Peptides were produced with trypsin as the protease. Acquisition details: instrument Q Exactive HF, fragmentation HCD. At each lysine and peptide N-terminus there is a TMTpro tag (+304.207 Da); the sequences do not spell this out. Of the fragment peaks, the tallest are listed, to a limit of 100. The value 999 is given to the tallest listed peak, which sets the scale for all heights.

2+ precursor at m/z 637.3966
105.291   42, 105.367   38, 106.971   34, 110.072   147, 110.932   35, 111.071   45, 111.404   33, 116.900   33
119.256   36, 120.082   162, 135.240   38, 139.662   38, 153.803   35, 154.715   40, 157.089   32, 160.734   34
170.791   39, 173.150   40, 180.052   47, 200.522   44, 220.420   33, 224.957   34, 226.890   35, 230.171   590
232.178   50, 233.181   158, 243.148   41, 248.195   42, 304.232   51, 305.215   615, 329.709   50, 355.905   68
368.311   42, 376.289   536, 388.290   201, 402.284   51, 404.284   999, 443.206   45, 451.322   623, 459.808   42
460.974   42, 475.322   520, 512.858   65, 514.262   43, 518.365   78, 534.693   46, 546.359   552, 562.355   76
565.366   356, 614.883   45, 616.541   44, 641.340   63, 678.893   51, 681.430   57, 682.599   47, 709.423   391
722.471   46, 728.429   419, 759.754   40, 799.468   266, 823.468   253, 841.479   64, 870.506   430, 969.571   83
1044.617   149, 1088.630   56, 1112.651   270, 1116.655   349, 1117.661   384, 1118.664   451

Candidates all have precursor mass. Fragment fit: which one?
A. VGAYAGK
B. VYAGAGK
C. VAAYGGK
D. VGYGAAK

C fits best.

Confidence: fairly high, 95%
Fragment matches:
ion	m/z
y1	451.322
y3	565.366
y4	728.429
y5	799.468
y6	870.506
b1	404.284
b2	475.322
b3	546.359
b4	709.423
b6	823.468
a1	376.289
a3	518.365
a4	681.430
whole tag	305.215